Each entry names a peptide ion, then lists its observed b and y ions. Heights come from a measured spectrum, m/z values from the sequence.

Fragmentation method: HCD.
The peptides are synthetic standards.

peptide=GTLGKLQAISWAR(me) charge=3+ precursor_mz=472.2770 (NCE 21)
mz 159.076, i 0.160, annotation b2
mz 189.135, i 0.010, annotation y1
mz 260.172, i 0.050, annotation y2
mz 267.145, i 0.070, annotation y4^2
mz 272.160, i 0.010, annotation b3
mz 323.687, i 0.040, annotation y5^2
mz 349.713, i 0.020, annotation b7^2
mz 385.232, i 0.090, annotation b8^2
mz 441.774, i 0.040, annotation b9^2
mz 446.251, i 0.140, annotation y3
mz 457.277, i 0.010, annotation b5
mz 485.290, i 0.030, annotation b10^2
mz 533.283, i 0.580, annotation y4
mz 543.825, i 0.030, annotation y9^2
mz 570.361, i 0.010, annotation b6
mz 572.335, i 0.650, annotation y10^2
mz 628.877, i 1.000, annotation y11^2
mz 646.367, i 0.100, annotation y5
mz 698.420, i 0.040, annotation b7
mz 717.404, i 0.080, annotation y6
mz 769.457, i 0.270, annotation b8
mz 845.463, i 0.030, annotation y7
mz 882.541, i 0.030, annotation b9
mz 958.547, i 0.030, annotation y8

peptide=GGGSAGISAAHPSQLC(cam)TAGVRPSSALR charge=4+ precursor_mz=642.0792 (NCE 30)
mz 115.050, i 0.065, annotation b2
mz 172.072, i 0.065, annotation b3
mz 175.119, i 0.052, annotation y1
mz 259.104, i 0.091, annotation b4
mz 330.141, i 0.078, annotation b5
mz 387.162, i 0.026, annotation b6
mz 482.236, i 0.052, annotation b12^2
mz 500.246, i 0.026, annotation b7
mz 557.820, i 0.026, annotation y11^2
mz 567.302, i 0.091, annotation y16^3
mz 612.988, i 0.130, annotation y17^3
mz 630.357, i 0.026, annotation y6
mz 636.667, i 0.091, annotation y18^3
mz 637.835, i 0.143, annotation y12^2
mz 660.346, i 0.091, annotation y19^3
mz 689.357, i 0.624, annotation y20^3
mz 694.377, i 0.052, annotation y13^2
mz 727.052, i 0.247, annotation y21^3
mz 746.059, i 1.000, annotation y22^3
mz 758.407, i 0.026, annotation y14^2
mz 769.738, i 0.442, annotation y23^3
mz 798.748, i 0.065, annotation y24^3
mz 801.923, i 0.091, annotation y15^2
mz 817.756, i 0.052, annotation y25^3
mz 850.449, i 0.909, annotation y16^2
mz 918.979, i 0.143, annotation y17^2
mz 954.497, i 0.065, annotation y18^2
mz 990.016, i 0.026, annotation y19^2
mz 1033.532, i 0.039, annotation y20^2

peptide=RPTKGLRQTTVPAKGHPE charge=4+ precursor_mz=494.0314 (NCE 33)
mz 148.060, i 0.060, annotation y1
mz 245.113, i 1.000, annotation y2
mz 254.161, i 0.040, annotation b2
mz 284.148, i 0.020, annotation y5^2
mz 346.877, i 0.040, annotation b9^3
mz 355.209, i 0.020, annotation b3
mz 368.193, i 0.740, annotation y7^2
mz 380.560, i 0.100, annotation b10^3
mz 382.172, i 0.050, annotation y3
mz 405.259, i 0.060, annotation b7^2
mz 413.582, i 0.010, annotation b11^3
mz 417.727, i 0.010, annotation y8^2
mz 439.194, i 0.110, annotation y4
mz 469.288, i 0.040, annotation b8^2
mz 483.304, i 0.020, annotation b4
mz 519.812, i 0.070, annotation b9^2
mz 531.318, i 0.020, annotation b15^3
mz 540.325, i 0.030, annotation b5
mz 567.289, i 0.220, annotation y5
mz 570.336, i 0.570, annotation b10^2
mz 577.004, i 0.650, annotation b16^3
mz 619.870, i 0.580, annotation b11^2
mz 638.326, i 0.200, annotation y6
mz 703.915, i 0.060, annotation b13^2
mz 735.378, i 0.440, annotation y7
mz 767.962, i 0.030, annotation b14^2
mz 796.473, i 0.030, annotation b15^2

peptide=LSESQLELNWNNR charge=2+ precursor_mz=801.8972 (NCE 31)
mz 175.119, i 0.060, annotation y1
mz 201.123, i 0.130, annotation b2
mz 289.162, i 0.090, annotation y2
mz 330.166, i 0.070, annotation b3
mz 403.205, i 0.220, annotation y3
mz 417.198, i 0.060, annotation b4
mz 545.257, i 0.150, annotation b5
mz 589.284, i 0.320, annotation y4
mz 658.341, i 0.080, annotation b6
mz 703.327, i 0.600, annotation y5
mz 787.383, i 0.060, annotation b7
mz 816.411, i 0.650, annotation y6
mz 900.467, i 0.030, annotation b8
mz 945.454, i 1.000, annotation y7
mz 1014.510, i 0.010, annotation b9
mz 1058.538, i 0.740, annotation y8
mz 1186.596, i 0.170, annotation y9
mz 1273.628, i 0.260, annotation y10
mz 1402.671, i 0.070, annotation y11
mz 1489.703, i 0.030, annotation y12

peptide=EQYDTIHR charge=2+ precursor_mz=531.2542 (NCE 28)
mz 175.119, i 0.360, annotation y1
mz 258.108, i 0.420, annotation b2
mz 263.658, i 0.030, annotation y4^2
mz 312.178, i 0.520, annotation y2
mz 321.172, i 0.060, annotation y5^2
mz 402.704, i 0.330, annotation y6^2
mz 421.172, i 0.030, annotation b3
mz 425.262, i 0.240, annotation y3
mz 466.733, i 0.090, annotation y7^2
mz 526.310, i 0.560, annotation y4
mz 536.199, i 0.010, annotation b4
mz 637.246, i 0.010, annotation b5
mz 641.337, i 0.570, annotation y5
mz 804.400, i 1.000, annotation y6
mz 887.389, i 0.030, annotation b7

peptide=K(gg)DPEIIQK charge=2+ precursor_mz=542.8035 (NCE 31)
mz 147.113, i 0.100, annotation y1
mz 275.171, i 0.130, annotation y2
mz 358.172, i 0.290, annotation b2
mz 364.221, i 0.050, annotation y6^2
mz 388.255, i 0.160, annotation y3
mz 501.340, i 0.080, annotation y4
mz 584.267, i 0.040, annotation b4
mz 630.382, i 0.030, annotation y5
mz 697.352, i 0.140, annotation b5
mz 727.435, i 1.000, annotation y6
mz 810.436, i 0.080, annotation b6
mz 842.462, i 0.120, annotation y7
mz 938.494, i 0.030, annotation b7